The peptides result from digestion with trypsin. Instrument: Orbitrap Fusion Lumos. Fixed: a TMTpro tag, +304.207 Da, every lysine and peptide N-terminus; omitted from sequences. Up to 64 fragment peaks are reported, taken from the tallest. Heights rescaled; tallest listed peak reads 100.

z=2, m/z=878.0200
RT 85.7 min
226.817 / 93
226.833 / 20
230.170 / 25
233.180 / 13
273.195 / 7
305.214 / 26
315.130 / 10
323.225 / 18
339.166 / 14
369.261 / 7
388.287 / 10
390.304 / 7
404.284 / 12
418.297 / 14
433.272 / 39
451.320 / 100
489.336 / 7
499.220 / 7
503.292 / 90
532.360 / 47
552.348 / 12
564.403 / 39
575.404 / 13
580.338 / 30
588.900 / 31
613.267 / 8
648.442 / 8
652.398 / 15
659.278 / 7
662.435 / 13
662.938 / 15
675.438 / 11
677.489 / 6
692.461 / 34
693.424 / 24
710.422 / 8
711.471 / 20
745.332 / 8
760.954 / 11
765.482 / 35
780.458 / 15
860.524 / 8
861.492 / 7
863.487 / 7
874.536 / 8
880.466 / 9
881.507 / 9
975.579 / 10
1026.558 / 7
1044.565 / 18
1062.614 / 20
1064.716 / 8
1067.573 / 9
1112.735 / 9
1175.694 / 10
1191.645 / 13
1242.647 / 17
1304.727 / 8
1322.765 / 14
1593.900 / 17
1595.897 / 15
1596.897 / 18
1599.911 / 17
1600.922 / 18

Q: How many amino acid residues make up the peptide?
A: Peptide length = 9 residues.

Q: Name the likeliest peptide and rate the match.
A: QFISTYFLK - 0.99

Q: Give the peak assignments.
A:
451.320: y1
564.403: y2
433.272: b1
580.338: b2
305.214: tag ion
693.424: b3
1062.614: y6
711.471: y3
1044.565: b6
780.458: b4
1322.765: y8
1191.645: b7
552.348: a2
975.579: y5
1175.694: y7
881.507: b5
1304.727: b8
874.536: y4
499.220: int(STYF)
1026.558: b6-H2O
863.487: b5-H2O